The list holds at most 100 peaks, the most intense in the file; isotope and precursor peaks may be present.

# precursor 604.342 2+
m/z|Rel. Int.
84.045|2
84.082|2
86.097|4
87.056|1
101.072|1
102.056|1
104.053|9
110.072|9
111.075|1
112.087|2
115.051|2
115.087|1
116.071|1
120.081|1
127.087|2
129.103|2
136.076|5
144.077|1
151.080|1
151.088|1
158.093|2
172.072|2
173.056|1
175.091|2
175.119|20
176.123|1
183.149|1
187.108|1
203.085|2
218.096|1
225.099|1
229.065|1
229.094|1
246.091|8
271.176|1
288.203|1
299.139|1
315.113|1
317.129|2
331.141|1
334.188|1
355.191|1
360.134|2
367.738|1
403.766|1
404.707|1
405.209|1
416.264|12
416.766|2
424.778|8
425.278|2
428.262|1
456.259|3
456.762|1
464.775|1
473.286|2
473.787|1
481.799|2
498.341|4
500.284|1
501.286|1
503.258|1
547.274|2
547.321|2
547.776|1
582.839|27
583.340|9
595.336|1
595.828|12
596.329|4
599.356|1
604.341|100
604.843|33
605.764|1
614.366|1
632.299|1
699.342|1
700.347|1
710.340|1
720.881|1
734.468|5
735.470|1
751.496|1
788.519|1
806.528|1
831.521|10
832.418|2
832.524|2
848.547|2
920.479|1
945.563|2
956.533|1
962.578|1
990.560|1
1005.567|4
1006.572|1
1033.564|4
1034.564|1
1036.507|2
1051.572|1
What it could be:
1) [+43.0058]-AMNPPRPLIR: moderate, 80%
Observed mass: 1206.669 Da
Fragment annotation: precursor²⁺ = 604.341; precursor²⁺+i = 604.843; y1 = 175.119; precursor-NH3²⁺ = 595.828; y7-NH3²⁺ = 416.264; y7-NH3 = 831.521; immonium M = 104.053; y7²⁺ = 424.778; b2 = 246.091; y6-NH3 = 734.468; immonium L/I = 86.097; b9 = 1033.564; a9 = 1005.567; y4 = 498.341; precursor-NH3²⁺+i = 596.329; y7-NH3+i = 832.524; y8-NH3²⁺ = 473.286; y7-NH3²⁺+i = 416.766; y7²⁺+i = 425.278; y7 = 848.547; y8-NH3 = 945.563; y9²⁺ = 547.321; immonium R-NH3 = 112.087; b1 = 115.051; b3 = 360.134; y8²⁺ = 481.799; y1-NH3 = 158.093; a1 = 87.056; a9+i = 1006.572; a2 = 218.096; y6-NH3+i = 735.470; y6-NH3²⁺ = 367.738; b6 = 710.340; precursor-H2O²⁺ = 595.336; b9+i = 1034.564; y2 = 288.203; y6 = 751.496; b8 = 920.479; y1+i = 176.123; y2-NH3 = 271.176; y8-NH3²⁺+i = 473.787

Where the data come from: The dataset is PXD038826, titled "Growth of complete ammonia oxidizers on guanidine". Taxon: Candidatus Nitrospira inopinata. Proteolysis: trypsin. Instrument: Q Exactive HF, HCD.